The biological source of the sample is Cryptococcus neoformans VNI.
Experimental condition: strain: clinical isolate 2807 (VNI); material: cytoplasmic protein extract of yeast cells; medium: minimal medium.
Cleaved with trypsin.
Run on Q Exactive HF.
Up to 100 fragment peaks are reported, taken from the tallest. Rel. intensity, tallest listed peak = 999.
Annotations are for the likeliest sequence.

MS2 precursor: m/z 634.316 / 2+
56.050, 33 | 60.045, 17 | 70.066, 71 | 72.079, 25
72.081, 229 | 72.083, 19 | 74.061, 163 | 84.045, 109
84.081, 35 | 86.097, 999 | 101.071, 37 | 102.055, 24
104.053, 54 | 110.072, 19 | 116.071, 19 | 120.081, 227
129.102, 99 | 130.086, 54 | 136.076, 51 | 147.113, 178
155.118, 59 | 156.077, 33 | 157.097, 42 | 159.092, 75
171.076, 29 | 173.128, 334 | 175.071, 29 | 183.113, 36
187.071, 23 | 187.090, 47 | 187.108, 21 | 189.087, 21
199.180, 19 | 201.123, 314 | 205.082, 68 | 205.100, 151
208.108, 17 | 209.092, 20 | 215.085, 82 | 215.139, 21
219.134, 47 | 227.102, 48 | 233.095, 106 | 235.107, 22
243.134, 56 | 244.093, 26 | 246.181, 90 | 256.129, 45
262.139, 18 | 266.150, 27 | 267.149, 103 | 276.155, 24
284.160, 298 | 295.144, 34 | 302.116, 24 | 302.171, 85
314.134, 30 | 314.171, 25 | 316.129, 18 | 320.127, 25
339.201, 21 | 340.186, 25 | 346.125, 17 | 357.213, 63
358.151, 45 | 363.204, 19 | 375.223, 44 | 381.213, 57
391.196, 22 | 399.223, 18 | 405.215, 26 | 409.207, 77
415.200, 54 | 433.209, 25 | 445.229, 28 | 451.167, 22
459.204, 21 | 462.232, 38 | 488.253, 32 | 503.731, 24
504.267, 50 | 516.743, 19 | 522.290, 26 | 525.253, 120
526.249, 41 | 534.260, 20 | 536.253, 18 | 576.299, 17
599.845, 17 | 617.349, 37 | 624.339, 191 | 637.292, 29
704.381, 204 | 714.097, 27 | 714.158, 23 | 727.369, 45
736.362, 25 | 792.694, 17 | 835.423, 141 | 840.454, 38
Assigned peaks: 147.113 (y1) | 246.181 (y2) | 375.223 (y3) | 504.267 (y4) | 617.349 (y5) | 704.381 (y6) | 835.423 (y7) | 534.260 (y9^2) | 201.123 (b2) | 302.171 (b3) | 433.209 (b4) | 129.102 (y1-H2O) | 130.086 (y1-NH3) | 357.213 (y3-H2O) | 409.207 (y7-H2O^2) | 525.253 (y9-H2O^2) | 183.113 (b2-H2O) | 284.160 (b3-H2O) | 415.200 (b4-H2O) | 173.128 (a2) | 405.215 (a4) | 171.076 (ST-H2O internal) | 189.087 (ST internal) | 205.100 (TM-CO internal) | 215.085 (TM-H2O internal) | 215.139 (IE-CO internal) | 233.095 (TM internal) | 243.134 (IE internal) | 302.116 (STM-H2O internal) | 320.127 (STM internal) | 451.167 (STMM internal) | 60.045 (Imm-S) | 72.081 (Imm-V) | 74.061 (Imm-T) | 84.045 (Imm-E-H2O) | 84.081 (Imm-K-NH3) | 86.097 (Imm-L/I) | 102.055 (Imm-E) | 104.053 (Imm-M)
Putative peptide: LSTMMSIEEVK
Match confidence: 0.99
Elemental formula: C53H94N12O19S2
Calculated monoisotopic mass: 1266.6200 Da
Bonds covered: 9 of 10
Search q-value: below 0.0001
Protein's organism: Cryptococcus neoformans
Neutral mass: 1266.617 Da
Residues whose order the peaks leave open: L1-S2